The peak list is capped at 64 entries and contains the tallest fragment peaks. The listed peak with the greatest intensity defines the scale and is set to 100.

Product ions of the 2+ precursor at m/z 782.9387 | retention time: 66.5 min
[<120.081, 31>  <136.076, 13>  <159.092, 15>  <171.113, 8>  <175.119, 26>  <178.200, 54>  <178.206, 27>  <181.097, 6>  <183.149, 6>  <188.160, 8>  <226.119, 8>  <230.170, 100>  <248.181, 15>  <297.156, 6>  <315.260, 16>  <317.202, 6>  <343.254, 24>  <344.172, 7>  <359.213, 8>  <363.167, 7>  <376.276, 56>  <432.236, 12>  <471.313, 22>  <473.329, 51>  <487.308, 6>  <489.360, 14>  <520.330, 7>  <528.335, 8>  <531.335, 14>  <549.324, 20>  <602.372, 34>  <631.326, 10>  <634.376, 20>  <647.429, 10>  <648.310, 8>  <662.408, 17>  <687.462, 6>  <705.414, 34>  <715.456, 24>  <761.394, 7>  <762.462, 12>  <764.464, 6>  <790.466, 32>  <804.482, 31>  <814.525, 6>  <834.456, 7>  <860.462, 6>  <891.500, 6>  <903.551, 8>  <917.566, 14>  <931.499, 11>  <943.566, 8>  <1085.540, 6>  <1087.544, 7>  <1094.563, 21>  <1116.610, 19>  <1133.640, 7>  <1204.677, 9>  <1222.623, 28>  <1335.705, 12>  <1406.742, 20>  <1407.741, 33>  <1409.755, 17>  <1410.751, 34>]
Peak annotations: tag ion (230.170), b4 (705.414), b5 (804.482), y10 (1222.623), y1 (175.119), b1 (343.254), b2 (471.313), y9 (1094.563), b3 (634.376), b8-NH3 (1116.610), a1 (315.260), immonium W (159.092), b6 (917.566), immonium Y (136.076), y3 (432.236), y8 (931.499), b9 (1204.677), y5 (648.310), b8 (1133.640), y6 (761.394), y2-NH3 (344.172), internal QYA (363.167), y7 (860.462)
Likeliest peptide: [TMT6plex]-LQYAVISEAWR - 99%
PTMs: a TMT 6/10/11-plex tag on the N-terminus | Chemical formula: C70[13C]4H114N17[15N]O19 | Calculated mass: 1563.8612 Da | Mass error: +1.0 ppm | Explained intensity: 40% | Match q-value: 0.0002 | Protein match: Lambda-crystallin homolog (Cryl1, Q99KP3) | Position in protein: 198-208 | Stretches of unproven order: S7-E8

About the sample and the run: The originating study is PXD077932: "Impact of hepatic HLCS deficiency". Species of origin: Mus musculus. Conditions of this sample: run type: fraction series; material: liver; genotype: Hlcs floxed; time: 24 h fasted; tmt mix: eGFP-injected control and iCre-injected Hlcs liver knockout; fraction: 10. Protease: trypsin. MS instrument: Orbitrap Fusion Lumos | fragmentation: HCD.